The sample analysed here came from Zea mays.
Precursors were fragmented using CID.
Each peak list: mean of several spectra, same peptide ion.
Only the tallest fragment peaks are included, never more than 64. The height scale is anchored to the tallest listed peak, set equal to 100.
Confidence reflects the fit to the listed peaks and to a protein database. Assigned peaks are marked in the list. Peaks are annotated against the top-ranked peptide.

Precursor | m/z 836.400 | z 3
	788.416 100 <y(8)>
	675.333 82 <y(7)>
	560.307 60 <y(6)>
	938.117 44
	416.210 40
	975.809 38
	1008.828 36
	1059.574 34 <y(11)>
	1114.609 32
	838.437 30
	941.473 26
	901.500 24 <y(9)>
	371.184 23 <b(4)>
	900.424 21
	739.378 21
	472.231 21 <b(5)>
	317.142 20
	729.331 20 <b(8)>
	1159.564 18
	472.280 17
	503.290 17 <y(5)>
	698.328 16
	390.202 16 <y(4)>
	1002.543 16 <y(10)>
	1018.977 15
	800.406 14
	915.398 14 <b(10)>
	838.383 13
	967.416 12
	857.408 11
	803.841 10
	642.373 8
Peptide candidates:
- AEVATGAEDAGNSSSTGTILDGISGAR 90%
Modifications: none; Molecular formula: C100H167N31O44; Matched intensity: 49%; Cleavages seen: 12 of 26